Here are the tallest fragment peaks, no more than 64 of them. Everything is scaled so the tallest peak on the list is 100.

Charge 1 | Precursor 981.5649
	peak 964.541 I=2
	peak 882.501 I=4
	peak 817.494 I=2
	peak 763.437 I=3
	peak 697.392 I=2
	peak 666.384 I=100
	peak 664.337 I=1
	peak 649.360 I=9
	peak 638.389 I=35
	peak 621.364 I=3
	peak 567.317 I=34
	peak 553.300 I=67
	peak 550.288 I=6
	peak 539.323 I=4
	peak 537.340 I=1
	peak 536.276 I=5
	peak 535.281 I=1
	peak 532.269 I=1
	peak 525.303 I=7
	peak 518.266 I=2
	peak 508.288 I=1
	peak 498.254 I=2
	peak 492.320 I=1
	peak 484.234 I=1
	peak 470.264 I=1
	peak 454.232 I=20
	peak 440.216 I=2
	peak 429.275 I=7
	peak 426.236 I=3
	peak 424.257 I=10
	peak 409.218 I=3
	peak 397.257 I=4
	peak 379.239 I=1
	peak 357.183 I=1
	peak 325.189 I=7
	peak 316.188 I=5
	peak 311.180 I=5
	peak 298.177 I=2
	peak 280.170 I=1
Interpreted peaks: y3 at 316.188 | y4 at 429.275 | y8 at 882.501 | b4 at 424.257 | b5 at 553.300 | b6 at 666.384 | b7 at 763.437 | y3-H2O at 298.177 | b5-NH3 at 536.276 | b6-NH3 at 649.360 | a5 at 525.303 | a6 at 638.389 | prec-NH3 at 964.541 | int PNL at 325.189 | int NLE at 357.183 | int PNLE at 454.232 | int NLEI at 470.264 | int PNLEI at 567.317
Putative IDs: {"VPNLEIPTV": 0.99}
Calculated mass: 980.5542 Da
Bonds covered: 5 of 8
Protein match: RNA-binding protein 47 (RBM47, A0AV96)
Residues: 426-434
Species: Homo sapiens
Neutral mass: 980.558 Da

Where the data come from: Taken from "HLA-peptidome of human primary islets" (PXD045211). Organism of origin: Homo sapiens. Conditions of this sample: material: pancreatic islets; clinical group: non-diabetic donor; treatment: none (untreated); extract: HLA class I-bound peptides (W6/32 immunoprecipitation). Keep in mind that nobody digested this sample with a protease before measuring it. The instrument in this experiment was timsTOF SCP.